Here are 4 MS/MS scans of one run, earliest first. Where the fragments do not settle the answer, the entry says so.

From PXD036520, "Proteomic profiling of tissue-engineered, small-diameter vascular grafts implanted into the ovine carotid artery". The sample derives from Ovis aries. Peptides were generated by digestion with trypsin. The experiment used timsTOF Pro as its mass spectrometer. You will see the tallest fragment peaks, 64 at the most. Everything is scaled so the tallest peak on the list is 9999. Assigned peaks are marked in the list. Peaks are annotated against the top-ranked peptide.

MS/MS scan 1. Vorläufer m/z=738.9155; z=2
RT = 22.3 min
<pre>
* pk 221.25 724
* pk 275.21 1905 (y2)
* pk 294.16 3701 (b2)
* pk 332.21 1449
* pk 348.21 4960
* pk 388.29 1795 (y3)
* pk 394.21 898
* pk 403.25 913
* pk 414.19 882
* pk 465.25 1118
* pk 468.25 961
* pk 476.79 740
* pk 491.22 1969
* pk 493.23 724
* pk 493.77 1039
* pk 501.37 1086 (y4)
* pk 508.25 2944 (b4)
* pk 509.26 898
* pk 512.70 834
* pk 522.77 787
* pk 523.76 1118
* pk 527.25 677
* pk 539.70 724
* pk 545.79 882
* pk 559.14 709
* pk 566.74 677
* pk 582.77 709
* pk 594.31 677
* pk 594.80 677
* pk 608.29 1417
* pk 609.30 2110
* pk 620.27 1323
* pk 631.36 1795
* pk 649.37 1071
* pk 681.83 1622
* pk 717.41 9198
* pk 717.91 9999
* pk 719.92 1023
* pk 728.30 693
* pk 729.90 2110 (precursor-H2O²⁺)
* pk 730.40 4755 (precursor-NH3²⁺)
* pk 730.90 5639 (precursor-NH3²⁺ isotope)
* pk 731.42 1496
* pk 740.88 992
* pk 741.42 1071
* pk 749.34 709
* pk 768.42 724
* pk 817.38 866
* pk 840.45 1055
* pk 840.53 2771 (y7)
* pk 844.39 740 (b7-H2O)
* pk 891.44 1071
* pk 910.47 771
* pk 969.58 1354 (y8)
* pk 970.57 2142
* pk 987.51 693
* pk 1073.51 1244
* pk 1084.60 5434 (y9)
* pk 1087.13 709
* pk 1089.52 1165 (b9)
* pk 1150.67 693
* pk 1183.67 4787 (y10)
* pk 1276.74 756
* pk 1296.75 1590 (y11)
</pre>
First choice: (carb)-HLVDEPQNLIKK (probable, 90%)

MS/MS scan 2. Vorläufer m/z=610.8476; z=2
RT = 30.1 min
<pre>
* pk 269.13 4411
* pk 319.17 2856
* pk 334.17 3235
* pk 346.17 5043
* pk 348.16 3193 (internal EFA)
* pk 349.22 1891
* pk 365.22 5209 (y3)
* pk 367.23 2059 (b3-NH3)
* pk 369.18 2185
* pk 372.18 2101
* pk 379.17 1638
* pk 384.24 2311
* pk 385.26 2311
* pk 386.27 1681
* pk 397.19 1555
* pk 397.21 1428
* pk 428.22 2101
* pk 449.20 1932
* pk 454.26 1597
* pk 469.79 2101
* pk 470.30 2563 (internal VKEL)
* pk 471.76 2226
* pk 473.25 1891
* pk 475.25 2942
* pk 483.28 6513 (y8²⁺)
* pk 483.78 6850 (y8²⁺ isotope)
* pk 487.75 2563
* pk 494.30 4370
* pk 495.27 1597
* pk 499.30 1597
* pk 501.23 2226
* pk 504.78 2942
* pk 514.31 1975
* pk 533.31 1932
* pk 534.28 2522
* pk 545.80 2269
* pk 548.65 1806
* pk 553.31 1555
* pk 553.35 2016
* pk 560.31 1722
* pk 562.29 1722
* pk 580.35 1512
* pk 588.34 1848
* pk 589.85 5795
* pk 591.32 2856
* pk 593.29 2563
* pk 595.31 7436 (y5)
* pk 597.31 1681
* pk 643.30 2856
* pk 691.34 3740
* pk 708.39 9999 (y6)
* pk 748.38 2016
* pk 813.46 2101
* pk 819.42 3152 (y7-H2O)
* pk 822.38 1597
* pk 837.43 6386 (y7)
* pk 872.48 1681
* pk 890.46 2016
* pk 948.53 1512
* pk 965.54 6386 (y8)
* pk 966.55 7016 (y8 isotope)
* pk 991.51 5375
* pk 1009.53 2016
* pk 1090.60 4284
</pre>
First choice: (carb)-LVKELTEFAK (possible, 45%) or LVK(carb)ELTEFAK (possible, 45%)
Same sequence; the site is what is uncertain.

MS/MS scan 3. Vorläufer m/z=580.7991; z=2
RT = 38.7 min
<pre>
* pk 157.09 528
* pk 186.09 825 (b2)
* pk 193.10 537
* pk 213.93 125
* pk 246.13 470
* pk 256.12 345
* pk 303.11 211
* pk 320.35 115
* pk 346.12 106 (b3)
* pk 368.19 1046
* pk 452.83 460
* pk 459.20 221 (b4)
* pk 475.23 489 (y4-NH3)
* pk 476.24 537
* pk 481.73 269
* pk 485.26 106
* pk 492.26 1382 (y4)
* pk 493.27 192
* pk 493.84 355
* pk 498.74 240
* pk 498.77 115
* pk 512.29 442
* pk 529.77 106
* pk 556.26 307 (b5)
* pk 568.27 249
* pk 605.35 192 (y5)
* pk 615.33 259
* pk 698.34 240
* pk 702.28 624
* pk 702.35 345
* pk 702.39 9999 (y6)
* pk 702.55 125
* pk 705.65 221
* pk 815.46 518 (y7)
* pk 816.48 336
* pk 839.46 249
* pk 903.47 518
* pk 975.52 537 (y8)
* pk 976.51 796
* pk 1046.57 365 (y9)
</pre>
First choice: (carb)-AAC(cam)LPLPGYR (likely, 80%) or anything else (unlikely, 20%)

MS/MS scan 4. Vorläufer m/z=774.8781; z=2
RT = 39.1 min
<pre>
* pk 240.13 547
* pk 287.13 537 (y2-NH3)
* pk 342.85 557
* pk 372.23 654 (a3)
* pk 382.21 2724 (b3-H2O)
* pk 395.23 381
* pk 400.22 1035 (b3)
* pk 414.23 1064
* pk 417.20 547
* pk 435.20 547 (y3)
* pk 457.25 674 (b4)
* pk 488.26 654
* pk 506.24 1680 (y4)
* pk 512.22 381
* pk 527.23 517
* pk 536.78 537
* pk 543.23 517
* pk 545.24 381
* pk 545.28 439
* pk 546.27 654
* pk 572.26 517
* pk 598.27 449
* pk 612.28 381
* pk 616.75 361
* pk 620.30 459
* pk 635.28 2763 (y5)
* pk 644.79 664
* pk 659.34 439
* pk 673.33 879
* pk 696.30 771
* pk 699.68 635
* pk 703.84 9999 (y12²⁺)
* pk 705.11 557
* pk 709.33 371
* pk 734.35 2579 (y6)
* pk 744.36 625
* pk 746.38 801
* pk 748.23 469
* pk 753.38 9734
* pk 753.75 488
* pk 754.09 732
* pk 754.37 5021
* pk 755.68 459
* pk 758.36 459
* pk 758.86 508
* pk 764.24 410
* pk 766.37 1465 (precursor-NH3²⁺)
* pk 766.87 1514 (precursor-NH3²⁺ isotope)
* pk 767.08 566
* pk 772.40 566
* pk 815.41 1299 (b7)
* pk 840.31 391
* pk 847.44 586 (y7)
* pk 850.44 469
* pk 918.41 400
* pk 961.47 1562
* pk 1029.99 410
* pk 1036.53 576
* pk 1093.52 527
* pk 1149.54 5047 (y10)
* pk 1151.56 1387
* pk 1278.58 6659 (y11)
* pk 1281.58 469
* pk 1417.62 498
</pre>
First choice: (carb)-VKEGMNIVEAMER (probable, 85%) or anything else (unlikely, 15%)